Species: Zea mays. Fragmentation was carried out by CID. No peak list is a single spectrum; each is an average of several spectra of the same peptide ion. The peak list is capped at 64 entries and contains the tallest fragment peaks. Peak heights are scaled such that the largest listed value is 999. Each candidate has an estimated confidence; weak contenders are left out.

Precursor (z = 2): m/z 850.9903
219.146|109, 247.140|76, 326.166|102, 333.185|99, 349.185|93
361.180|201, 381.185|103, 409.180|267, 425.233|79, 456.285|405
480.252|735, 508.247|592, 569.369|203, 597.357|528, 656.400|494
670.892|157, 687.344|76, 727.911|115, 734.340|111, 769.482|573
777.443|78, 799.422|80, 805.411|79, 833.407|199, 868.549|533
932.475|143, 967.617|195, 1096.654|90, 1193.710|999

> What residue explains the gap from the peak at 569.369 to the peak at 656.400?
A residue mass of 87.032, that of serine (S), matches the observed gap of 87.031.

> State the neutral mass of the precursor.
It is 1699.966 Da, since (m/z − 1.00728) × 2 gives that value.

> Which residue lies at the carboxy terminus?
Arginine [R].

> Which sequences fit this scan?
FVGGFPEVVLSLPALR, high, 99%

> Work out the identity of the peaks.
456.29 [y4], 569.37 [y5], 656.40 [y6], 769.48 [y7], 868.55 [y8], 967.62 [y9], 1096.65 [y10], 1193.71 [y11], 597.36 [y11(2+)], 670.89 [y12(2+)], 727.91 [y14(2+)], 777.44 [y15(2+)], 247.14 [b2], 361.18 [b4], 508.25 [b5], 734.34 [b7], 833.41 [b8], 932.48 [b9], 219.15 [a2], 333.19 [a4], 480.25 [a5], 805.41 [a8], 326.17 [int PEV], 425.23 [int PEVV]

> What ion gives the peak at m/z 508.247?
m/z 508.247 is labelled b5, which refers to the first 5 residues (FVGGF), charge 1+.

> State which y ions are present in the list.
y4, y5, y6, y7, y8, y9, y10, y11, y12, y14 and y15.

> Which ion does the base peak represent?
You are looking at y11 at m/z 1193.710, which corresponds to the last 11 residues (PEVVLSLPALR), charge 1+.

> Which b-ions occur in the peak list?
b2, b4, b5, b7, b8 and b9.